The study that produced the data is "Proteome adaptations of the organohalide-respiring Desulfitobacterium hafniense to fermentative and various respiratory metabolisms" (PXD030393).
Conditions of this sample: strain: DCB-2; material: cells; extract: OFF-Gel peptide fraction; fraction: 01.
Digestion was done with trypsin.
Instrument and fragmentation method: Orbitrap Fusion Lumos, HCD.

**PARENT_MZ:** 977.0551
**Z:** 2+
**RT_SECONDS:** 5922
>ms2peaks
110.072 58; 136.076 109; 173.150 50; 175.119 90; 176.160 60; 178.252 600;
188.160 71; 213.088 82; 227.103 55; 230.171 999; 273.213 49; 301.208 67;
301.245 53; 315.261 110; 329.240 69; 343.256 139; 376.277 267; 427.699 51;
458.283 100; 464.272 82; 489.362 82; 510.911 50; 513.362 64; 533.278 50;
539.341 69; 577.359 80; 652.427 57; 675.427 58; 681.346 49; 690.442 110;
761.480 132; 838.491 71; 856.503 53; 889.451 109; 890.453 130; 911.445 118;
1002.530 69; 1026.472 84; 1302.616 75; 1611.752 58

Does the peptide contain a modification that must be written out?
Yes. Reportable: a TMT 6/10/11-plex tag on the N-terminus and a TMT 6/10/11-plex tag on K13.

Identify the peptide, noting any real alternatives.
  (+229.16)-VENSTELIGEIYK(+229.16) | 0.99

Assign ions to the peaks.
376.277 y1 +K(+229.16) | 539.341 y2 +Y | 652.427 y3 +I | 838.491 y5 +GE | 329.240 b1 +(+229.16)-V | 458.283 b2 +E | 889.451 b6 | 1002.530 b7 +L | 301.245 a1 | 136.076 imm. Y | 230.171 tag ion